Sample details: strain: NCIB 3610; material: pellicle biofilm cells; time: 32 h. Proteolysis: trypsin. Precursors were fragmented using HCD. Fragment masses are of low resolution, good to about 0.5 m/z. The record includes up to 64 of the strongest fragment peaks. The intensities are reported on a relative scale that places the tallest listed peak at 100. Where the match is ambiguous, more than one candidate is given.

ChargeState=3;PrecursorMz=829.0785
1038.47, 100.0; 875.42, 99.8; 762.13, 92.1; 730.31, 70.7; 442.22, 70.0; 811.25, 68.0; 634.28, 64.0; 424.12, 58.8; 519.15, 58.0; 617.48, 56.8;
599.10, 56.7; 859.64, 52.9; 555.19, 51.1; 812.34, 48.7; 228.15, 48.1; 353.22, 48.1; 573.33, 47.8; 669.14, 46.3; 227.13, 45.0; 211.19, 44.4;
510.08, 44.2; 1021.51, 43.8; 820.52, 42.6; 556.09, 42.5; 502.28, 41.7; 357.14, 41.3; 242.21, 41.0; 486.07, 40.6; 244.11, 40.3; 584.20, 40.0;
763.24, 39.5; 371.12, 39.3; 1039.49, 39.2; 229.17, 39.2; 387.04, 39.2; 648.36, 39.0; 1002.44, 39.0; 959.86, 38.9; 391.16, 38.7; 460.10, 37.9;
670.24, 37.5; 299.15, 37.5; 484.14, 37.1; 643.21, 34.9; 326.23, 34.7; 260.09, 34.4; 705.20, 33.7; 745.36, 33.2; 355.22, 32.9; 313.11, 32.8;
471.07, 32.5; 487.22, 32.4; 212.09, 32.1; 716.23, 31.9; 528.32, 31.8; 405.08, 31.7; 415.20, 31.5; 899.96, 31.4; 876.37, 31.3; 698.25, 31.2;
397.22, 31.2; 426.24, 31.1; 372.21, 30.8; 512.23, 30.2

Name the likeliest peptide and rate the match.
ESATALNPSMFQGLYLQDQMLK (very strong)

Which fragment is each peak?
ion	m/z
y(3)	391.16
y(4)	519.15
y(5)	634.28
y(7)	875.42
y(8)	1038.47
y(15) 2+	899.96
b(5)	460.10
b(6)	573.33
b(10)	1002.44
y(2) or a(3)	260.09
y(7) iso1	876.37
y(8) iso1	1039.49

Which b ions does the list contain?
b5, b6 and b10.